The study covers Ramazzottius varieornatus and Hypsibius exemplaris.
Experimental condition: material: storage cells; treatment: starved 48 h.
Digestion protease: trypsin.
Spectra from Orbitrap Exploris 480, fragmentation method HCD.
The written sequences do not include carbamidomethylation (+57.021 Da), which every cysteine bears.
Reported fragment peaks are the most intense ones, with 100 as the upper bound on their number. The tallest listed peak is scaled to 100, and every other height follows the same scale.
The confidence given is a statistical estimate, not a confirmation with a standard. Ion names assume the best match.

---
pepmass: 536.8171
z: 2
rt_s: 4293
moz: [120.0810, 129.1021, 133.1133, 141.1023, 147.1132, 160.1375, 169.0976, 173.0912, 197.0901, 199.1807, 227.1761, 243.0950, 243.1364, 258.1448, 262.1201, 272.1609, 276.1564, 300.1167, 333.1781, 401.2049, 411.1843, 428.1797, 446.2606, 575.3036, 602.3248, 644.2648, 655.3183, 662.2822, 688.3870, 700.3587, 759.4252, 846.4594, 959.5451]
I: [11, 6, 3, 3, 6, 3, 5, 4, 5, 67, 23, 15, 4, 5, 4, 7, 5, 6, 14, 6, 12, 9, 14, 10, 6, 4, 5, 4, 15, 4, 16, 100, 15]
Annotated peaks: 129.1021 is y(1)-H2O | 147.1132 is y(1) | 199.1807 is a(2) | 227.1761 is b(2) | 243.1364 is internal IE | 258.1448 is y(2)-H2O | 272.1609 is internal LSA | 276.1564 is y(2) | 333.1781 is y(3) | 401.2049 is internal SAIE | 446.2606 is y(4) | 575.3036 is y(5) | 688.3870 is y(6) | 759.4252 is y(7) | 846.4594 is y(8) | 959.5451 is y(9)
Rank 1: LLSAIELGEK - 99%
PTMs: none; Calculated monoisotopic mass: 1071.6176 Da; Precursor error: +1.9 ppm; Bonds covered: 9 of 9; Source protein: Prefoldin subunit 3 (RvY_09070-1, A0A1D1V816); Species: Ramazzottius varieornatus; Order not fixed by the main ion series: none